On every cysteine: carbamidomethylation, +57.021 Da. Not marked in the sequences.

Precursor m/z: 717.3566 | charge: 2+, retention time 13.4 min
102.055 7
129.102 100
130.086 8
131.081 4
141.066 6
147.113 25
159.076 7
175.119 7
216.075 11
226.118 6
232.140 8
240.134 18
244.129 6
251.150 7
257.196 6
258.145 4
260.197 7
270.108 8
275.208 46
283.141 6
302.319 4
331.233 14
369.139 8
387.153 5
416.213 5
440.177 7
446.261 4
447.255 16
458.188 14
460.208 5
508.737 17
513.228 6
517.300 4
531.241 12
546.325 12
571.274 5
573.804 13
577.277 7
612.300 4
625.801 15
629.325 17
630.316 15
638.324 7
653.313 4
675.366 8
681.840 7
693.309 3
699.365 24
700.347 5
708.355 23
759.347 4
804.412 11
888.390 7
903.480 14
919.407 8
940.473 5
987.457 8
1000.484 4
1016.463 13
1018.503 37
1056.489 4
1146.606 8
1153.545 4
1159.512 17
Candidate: ASEKDVEEVGDKK [very high, 99%]
Mods: none; Elemental formula: C59H100N16O25; Error: -4.1 ppm; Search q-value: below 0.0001; Order not fixed by the main ion series: G10-D11
Peak annotations:
| m/z | ion |
|---|---|
| 102.055 | immonium E |
| 129.102 | y1-H2O |
| 130.086 | y1-NH3 |
| 131.081 | a2 |
| 141.066 | b2-H2O |
| 147.113 | y1 |
| 159.076 | b2 |
| 240.134 | internal EK-H2O |
| 244.129 | internal KD |
| 257.196 | y2-H2O |
| 258.145 | internal EK |
| 270.108 | b3-H2O |
| 275.208 | y2 |
| 416.213 | b4 |
| 447.255 | y4 |
| 513.228 | b5-H2O |
| 531.241 | b5 |
| 546.325 | y5 |
| 573.804 | y10++ |
| 612.300 | b6-H2O |
| 629.325 | y11-H2O++ |
| 630.316 | b6 |
| 638.324 | y11++ |
| 675.366 | y6 |
| 681.840 | y12++ |
| 708.355 | p-H2O++ |
| 759.347 | b7 |
| 804.412 | y7 |
| 888.390 | b8 |
| 903.480 | y8 |
| 987.457 | b9 |
| 1000.484 | y9-H2O |
| 1018.503 | y9 |
| 1146.606 | y10 |
| 1159.512 | b11 |

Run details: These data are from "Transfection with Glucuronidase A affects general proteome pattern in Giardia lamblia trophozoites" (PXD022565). Sampled organism(s): Giardia duodenalis assemblage B. Experimental condition: strain: WBC6; material: trophozoites; genotype: wild type (untransfected); medium: modified TYI-S-33. Proteins were subjected to digestion with trypsin. Fragment spectra were generated by HCD and measured on Q Exactive HF.